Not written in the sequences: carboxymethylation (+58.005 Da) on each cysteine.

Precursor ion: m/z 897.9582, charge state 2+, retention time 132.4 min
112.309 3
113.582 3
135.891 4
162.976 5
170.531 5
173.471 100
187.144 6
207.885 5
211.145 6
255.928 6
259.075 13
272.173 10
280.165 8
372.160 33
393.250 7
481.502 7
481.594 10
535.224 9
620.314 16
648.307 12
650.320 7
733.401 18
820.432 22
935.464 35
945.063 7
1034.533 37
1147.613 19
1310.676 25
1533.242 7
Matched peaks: 272.173 y2 | 733.401 y7 | 820.432 y8 | 935.464 y9 | 1034.533 y10 | 1147.613 y11 | 1310.676 y12 | 211.145 b2 | 372.160 b3 | 648.307 b5 | 620.314 a5 | 259.075 internal PC | 535.224 internal PCIY
Proposed sequence: LPCIYLVDSGGAYLPR
Estimated confidence: near certain, 99%
Formula: C82H127N19O24S | Theoretical neutral mass: 1793.9022 Da | Precursor mass error: -0.2 ppm | Bond coverage: 9 of 15 | From protein: Methylcrotonoyl-CoA carboxylase beta chain, mitochondrial (MCCC2, Q9HCC0) | Measured neutral mass: 1793.902 Da | Residues whose order the peaks leave open: L1-P2, G10-L14, P15-R16

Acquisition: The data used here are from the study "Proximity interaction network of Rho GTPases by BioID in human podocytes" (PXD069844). Sample origin: Homo sapiens. Conditions of this sample: material: immortalized podocytes, streptavidin pulldown. Protease: trypsin. Data acquired on Orbitrap Fusion.